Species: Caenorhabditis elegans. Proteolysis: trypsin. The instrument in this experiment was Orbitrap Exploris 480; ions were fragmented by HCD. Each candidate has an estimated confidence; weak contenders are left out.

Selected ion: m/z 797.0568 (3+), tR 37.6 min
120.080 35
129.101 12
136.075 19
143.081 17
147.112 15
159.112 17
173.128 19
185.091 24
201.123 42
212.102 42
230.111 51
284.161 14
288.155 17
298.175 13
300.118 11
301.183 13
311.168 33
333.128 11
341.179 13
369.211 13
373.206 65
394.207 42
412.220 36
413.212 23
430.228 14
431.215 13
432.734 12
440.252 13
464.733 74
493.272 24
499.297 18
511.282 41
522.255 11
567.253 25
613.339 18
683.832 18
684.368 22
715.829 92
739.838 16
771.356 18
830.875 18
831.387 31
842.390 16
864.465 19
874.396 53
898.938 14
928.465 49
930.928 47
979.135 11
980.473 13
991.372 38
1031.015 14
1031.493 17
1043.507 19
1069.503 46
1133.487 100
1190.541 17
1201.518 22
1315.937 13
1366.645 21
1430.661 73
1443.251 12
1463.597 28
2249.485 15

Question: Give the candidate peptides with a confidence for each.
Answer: AASVTVISTEPSLPHSM[Oxidation]YEPEK
Certainty: 99%

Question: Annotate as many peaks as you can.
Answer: 147.112: y1+; 373.206: y3+; 1133.487: y9+; 567.253: y9++; 1430.661: y12+; 715.829: y12++; 830.875: y14++; 874.396: y15++; 930.928: y16++; 980.473: y17++; 143.081: b2+; 230.111: b3+; 430.228: b5+; 129.101: y1-H2O+; 683.832: y12-CH4SO++; 771.356: y13-H2O++; 842.390: y15-CH4SO++; 898.938: y16-CH4SO++; 212.102: b3-H2O+; 311.168: b4-H2O+; 412.220: b5-H2O+; 511.282: b6-H2O+; 173.128: int VT-CO; 185.091: int PS; 201.123: int VT; 288.155: int SVT; 298.175: int PSL; 431.215: int ISTE; 136.075: immonium Y

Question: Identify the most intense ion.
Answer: The peak at m/z 1133.487 is y9+: the last 9 residues (PHSMYEPEK), charge 1+.

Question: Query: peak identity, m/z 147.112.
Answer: You are looking at y1+ at m/z 147.112, which corresponds to the last residue (K), charge 1+.

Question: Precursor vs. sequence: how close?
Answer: The m/z calculates to 797.0579, so the error is -1.4 ppm.

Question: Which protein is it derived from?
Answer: Arrestin C-terminal-like domain-containing protein (arrd-25, Q17624), residues 390 to 411.